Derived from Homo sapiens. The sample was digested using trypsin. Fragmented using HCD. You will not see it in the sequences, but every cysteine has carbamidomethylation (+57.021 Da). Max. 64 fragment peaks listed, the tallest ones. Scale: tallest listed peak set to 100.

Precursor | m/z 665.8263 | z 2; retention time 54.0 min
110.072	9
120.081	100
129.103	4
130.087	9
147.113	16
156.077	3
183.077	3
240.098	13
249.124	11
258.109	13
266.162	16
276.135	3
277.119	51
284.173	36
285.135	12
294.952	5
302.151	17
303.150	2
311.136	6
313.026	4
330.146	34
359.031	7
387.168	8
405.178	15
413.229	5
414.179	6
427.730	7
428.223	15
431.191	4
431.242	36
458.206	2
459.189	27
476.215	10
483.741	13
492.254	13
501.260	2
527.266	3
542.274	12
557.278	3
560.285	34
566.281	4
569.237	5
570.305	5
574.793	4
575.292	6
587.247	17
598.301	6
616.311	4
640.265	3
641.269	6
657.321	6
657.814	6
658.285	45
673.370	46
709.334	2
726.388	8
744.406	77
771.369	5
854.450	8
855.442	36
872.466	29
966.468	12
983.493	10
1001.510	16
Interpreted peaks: imm(H) (110.072); imm(F) (120.081); y1-H2O+ (129.103); y1-NH3+ (130.087); y1+ (147.113); b2+ (183.077); int. EQ-H2O (240.098); int. FE-CO (249.124); int. EQ (258.109); y2-H2O+ (266.162); int. FE (277.119); y2+ (284.173); int. FH (285.135); a3+ (302.151); b3+ (330.146); int. FEQ-H2O (387.168); int. FEQ (405.178); y3-H2O+ (413.229); int. EFH (414.179); y7-H2O++ (427.730); y7-NH3++ (428.223); a4+ (431.191); y3+ (431.242); b4+ (459.189); int. AFEQ (476.215); y8-H2O++ (492.254); y8++ (501.260); int. LEFH (527.266); y4-H2O+ (542.274); y4+ (560.285); y9-NH3++ (566.281); b5-H2O+ (569.237); y9++ (574.793); y9++ iso1 (575.292); b5+ (587.247); precursor-NH3++ (657.321); b6+ (658.285); y5+ (673.370); y6+ (744.406); b7+ (771.369); y7-H2O+ (854.450); y7-NH3+ (855.442); y7+ (872.466); y8-H2O+ (983.493); y8+ (1001.510)
Rank 1: [-17.0265]-QAFEQALEFHK
Match confidence: very high
Elemental formula: C62H87N15O18
Precursor mass error: +2.0 ppm
Explained intensity: 89%
Neutral mass: 1329.638 Da
Stretches of unproven order: Q1-A2